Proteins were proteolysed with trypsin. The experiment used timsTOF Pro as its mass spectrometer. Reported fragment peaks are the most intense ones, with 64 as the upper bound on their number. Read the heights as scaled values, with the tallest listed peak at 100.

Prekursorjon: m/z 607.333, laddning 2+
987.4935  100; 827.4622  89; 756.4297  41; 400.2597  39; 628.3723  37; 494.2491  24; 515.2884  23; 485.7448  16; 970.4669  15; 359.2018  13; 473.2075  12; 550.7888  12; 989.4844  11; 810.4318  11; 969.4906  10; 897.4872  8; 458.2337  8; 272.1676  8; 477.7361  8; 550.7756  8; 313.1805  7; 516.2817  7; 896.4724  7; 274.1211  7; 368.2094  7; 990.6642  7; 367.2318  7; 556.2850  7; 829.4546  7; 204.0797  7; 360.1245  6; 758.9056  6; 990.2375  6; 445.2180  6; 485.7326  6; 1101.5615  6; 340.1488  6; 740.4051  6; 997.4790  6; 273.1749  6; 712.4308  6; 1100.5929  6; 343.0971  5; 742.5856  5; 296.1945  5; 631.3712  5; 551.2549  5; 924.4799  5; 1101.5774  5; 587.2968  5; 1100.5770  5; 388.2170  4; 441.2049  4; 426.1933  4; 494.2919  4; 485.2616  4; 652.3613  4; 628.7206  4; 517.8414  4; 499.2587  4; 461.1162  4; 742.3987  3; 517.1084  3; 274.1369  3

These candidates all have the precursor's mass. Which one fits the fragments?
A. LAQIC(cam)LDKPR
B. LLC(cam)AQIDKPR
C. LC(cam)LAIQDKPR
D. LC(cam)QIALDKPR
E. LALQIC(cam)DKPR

B, namely LLC(cam)AQIDKPR. Matched b and y ions per candidate: 6 for A, 10 for B, 8 for C, 7 for D and 5 for E.

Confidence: 0.99
Annotated peaks: y2 at 272.1676, y3 at 400.2597, y4 at 515.2884, y5 at 628.3723, y6 at 756.4297, y7 at 827.4622, y8 at 987.4935, y8 2+ at 494.2491, y9 at 1100.5929, y9 2+ at 550.7888, b4 at 458.2337, y7-NH3 at 810.4318, y8-H2O at 969.4906, y8-NH3 at 970.4669, y8-NH3 2+ at 485.7448, b8-H2O at 924.4799, a3 at 359.2018, internal-LC(cam) at 274.1211, internal-AQI at 313.1805